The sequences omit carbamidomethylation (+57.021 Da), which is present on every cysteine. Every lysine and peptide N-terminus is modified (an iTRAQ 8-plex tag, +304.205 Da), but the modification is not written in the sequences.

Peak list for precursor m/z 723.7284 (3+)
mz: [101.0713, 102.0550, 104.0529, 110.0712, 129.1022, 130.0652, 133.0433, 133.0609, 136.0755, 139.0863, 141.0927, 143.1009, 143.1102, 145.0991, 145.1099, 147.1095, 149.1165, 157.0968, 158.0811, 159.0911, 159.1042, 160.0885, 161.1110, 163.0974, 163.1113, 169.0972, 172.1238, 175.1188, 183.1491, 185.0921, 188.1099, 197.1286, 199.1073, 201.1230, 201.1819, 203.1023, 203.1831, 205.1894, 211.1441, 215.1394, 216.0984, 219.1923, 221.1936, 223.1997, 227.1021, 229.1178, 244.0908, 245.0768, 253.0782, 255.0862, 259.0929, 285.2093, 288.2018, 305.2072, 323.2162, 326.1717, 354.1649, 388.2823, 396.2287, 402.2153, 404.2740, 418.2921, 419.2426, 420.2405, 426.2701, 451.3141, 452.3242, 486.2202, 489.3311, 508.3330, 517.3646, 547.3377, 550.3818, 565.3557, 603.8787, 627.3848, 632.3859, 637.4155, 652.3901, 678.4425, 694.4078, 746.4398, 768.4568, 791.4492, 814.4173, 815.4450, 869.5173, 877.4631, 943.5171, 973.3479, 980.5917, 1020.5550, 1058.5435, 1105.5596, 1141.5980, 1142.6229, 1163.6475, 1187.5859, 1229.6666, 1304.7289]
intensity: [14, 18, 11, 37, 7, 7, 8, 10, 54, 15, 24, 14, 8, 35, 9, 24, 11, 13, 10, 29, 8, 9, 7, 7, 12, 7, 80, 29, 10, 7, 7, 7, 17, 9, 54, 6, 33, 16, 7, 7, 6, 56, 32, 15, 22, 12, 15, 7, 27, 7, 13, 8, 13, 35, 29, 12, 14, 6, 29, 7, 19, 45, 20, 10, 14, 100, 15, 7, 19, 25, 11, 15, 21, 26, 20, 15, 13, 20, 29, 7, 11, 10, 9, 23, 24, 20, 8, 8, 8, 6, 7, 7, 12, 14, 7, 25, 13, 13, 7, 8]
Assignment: LAYYQDELTMSVK
Confidence in the match: very high, 99%
Modifications: only the fixed ones
Matched intensity: 23%
Cleavages seen: 12 of 12
Neutral mass: 2168.163 Da
What each peak is:
101.0713,imm Q
102.0550,imm E
104.0529,imm M
136.0755,imm Y
418.2921,b1
451.3141,y1
486.2202,int(QDEL)
489.3311,b2
550.3818,y2
637.4155,y3
652.3901,b3
768.4568,y4
815.4450,b4
869.5173,y5
943.5171,b5
1058.5435,b6
1187.5859,b7

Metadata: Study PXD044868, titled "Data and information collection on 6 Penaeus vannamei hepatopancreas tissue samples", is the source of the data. Organism of origin: Penaeus vannamei. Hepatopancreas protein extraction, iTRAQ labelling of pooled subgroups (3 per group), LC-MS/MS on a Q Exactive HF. Recorded for this sample: material: hepatopancreas; treatment: white spot syndrome virus infection; time: 12 h post infection. The proteins underwent trypsin digestion. Instrument used: Q Exactive HF.